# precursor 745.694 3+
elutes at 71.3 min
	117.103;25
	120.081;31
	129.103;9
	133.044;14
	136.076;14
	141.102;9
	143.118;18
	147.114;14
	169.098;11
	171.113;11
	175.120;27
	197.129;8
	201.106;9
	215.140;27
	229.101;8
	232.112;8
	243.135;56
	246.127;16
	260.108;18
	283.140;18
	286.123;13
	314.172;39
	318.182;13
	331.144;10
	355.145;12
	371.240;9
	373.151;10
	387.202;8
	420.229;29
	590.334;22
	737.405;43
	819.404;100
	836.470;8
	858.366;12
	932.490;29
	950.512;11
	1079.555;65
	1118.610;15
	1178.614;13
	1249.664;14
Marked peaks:
Imm-F 120.081
y1-H2O 129.103
Imm-C(cam) 133.044
y1 147.114
a2 232.112
b2 260.108
internal PAN 283.140
internal PMG 286.123
internal FGI 318.182
internal GIC(+57.02) 331.144
y3 420.229
y5 590.334
y6 737.405
y7 836.470
y8 950.512
y10 1118.610
What it could be:
#1 VC(+57.02)PMGSIAADDPANVFGIC(+57.02)IK, probability 90%
Elemental formula: C96H155N25O30S3
Monoisotopic mass: 2234.0534 Da
Cleavages seen: 8 of 20
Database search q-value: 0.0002
Likely co-fragmented peptide: LEAVFLPVFEGDR (2+), giving y1 175.120, b2 243.135, b3 314.172, y7 819.404, y8 932.490, y9 1079.555, y11 1249.664

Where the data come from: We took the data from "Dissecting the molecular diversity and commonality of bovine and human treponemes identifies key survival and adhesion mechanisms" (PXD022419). Protease used: trypsin. For these measurements the instrument was Q Exactive.